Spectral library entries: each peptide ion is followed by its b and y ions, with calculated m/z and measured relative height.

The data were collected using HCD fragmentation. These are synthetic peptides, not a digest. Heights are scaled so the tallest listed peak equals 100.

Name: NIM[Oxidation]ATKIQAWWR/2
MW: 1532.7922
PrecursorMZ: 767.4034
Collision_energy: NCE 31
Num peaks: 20
175.119 32 y1
228.134 68 b2
361.198 24 y2
375.170 53 b3
446.207 15 b4
494.280 9 y7(2+)
544.804 12 y8(2+)
547.278 32 y3
580.322 9 y9(2+)
618.315 35 y4
653.840 79 y10(2+)
710.382 21 y11(2+)
746.373 82 y5
788.433 9 b7
859.457 100 y6
916.492 3 b8
987.552 59 y7
1088.600 71 y8
1159.637 76 y9
1306.672 24 y10

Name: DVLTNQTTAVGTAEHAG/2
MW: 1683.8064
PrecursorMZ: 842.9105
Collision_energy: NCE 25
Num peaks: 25
215.103 35 b2
284.135 11 y3
328.187 38 b3
413.178 13 y4
429.234 34 b4
484.215 15 y5
543.277 7 b5
585.263 13 y6
628.797 6 y13(2+)
642.284 100 y7
671.336 27 b6
679.321 34 y14(2+)
735.863 34 y15(2+)
741.353 44 y8
772.384 16 b7
785.397 8 y16(2+)
805.394 14 b16(2+)
812.390 42 y9
913.437 48 y10
944.468 10 b9
1014.485 57 y11
1043.537 12 b10
1142.544 18 y12
1256.587 30 y13
1357.634 9 y14

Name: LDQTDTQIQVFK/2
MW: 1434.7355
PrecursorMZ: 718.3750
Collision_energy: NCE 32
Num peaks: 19
147.113 64 y1
229.118 38 b2
294.181 100 y2
357.177 39 b3
393.250 54 y3
432.253 2 y7(2+)
458.225 27 b4
521.308 73 y4
573.251 12 b5
634.392 53 y5
674.299 21 b6
762.451 30 y6
802.358 19 b7
863.499 72 y7
978.525 76 y8
1043.500 7 b9
1079.573 89 y9
1142.569 3 b10
1289.637 3 b11

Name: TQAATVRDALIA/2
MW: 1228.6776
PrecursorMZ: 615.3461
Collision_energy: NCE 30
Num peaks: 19
203.139 31 y2
230.114 5 b2
301.151 6 b3
372.188 6 b4
422.220 7 b8(2+)
457.738 16 b9(2+)
473.235 2 b5
500.793 4 y10(2+)
514.280 7 b10(2+)
658.388 6 y6
728.405 3 b7
757.457 7 y7
843.432 4 b8
858.504 17 y8
914.469 29 b9
929.541 22 y9
1000.579 5 y10
1027.553 100 b10
1140.637 1 b11

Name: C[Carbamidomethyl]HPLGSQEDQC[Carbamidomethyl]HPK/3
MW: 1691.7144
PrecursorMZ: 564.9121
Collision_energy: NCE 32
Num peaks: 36
147.113 5 y1
244.166 53 y2
283.131 2 b5(2+)
298.097 100 b2
326.647 16 b6(2+)
335.160 13 y5(2+)
381.224 9 y3
390.677 3 b7(2+)
392.674 8 y6(2+)
395.150 4 b3
455.198 2 b8(2+)
457.195 4 y7(2+)
508.234 10 b4
512.711 11 b9(2+)
521.225 3 y8(2+)
541.255 18 y4
564.741 5 y9(2+)
565.255 32 b5
576.741 3 b10(2+)
593.251 10 y10(2+)
649.793 9 y11(2+)
652.287 28 b6
669.314 27 y5
698.320 69 y12(2+)
725.285 3 b12(2+)
780.346 14 b7
784.341 35 y6
909.388 3 b8
913.383 30 y7
1024.415 10 b9
1041.442 4 y8
1128.474 3 y9
1152.474 10 b10
1185.495 16 y10
1298.579 3 y11
1312.505 4 b11